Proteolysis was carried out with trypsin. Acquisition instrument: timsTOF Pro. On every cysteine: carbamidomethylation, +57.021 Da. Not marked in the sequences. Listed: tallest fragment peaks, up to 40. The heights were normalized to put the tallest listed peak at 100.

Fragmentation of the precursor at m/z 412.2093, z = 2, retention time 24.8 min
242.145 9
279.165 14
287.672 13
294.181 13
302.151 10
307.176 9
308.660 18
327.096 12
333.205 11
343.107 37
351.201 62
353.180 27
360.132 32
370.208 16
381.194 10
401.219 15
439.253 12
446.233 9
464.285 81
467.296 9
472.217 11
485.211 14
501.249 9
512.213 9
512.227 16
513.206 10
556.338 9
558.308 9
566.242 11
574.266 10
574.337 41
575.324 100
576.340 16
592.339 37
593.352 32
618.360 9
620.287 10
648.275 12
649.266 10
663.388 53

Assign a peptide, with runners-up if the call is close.
CAQLGFK 0.99

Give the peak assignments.
  294.181 y2
  343.107 b3-NH3
  351.201 y3
  360.132 b3
  370.208 internal-AQLG
  464.285 y4
  512.227 b5-H2O
  513.206 b5-NH3
  575.324 y5-NH3
  592.339 y5
  663.388 y6

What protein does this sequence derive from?
Dihydrolipoyl dehydrogenase (SAMN05444388_106129, A0A1M5Q0I2), residues 22 to 28 (other genes whose proteins hold it: 1).